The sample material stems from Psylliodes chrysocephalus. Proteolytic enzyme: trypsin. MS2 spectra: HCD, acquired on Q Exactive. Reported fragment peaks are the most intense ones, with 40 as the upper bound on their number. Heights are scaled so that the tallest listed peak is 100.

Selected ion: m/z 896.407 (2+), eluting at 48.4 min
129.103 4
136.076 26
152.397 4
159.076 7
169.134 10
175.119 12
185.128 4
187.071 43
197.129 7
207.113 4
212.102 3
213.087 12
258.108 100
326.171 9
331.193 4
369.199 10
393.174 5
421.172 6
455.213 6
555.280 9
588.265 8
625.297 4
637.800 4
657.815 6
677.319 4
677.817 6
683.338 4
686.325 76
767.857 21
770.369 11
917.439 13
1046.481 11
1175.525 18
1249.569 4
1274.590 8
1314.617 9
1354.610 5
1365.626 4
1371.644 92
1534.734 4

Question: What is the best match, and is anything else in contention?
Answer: DAAYPVEEFSQWH[Carbamidomethyl]R - 90%

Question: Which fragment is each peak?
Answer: [(258.108, "b3"), (1371.644, "y10"), (686.325, "y10 2+"), (187.071, "b2"), (136.076, "immonium Y"), (767.857, "y11 2+"), (1175.525, "y8"), (917.439, "y6"), (175.119, "y1"), (1046.481, "y7"), (770.369, "y5"), (369.199, "y2"), (169.134, "int(PV-CO)"), (555.280, "y3"), (326.171, "int(PVE)"), (1274.590, "y9"), (588.265, "y8 2+"), (159.076, "a2"), (197.129, "int(PV)"), (455.213, "int(PVEE)"), (421.172, "b4"), (677.817, "y10-NH3 2+"), (393.174, "a4"), (1354.610, "y10-NH3"), (677.319, "y10-H2O 2+"), (683.338, "y4"), (637.800, "y9 2+")]

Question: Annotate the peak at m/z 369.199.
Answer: Peak m/z 369.199 -> y2: the last 2 residues (HR), charge 1+.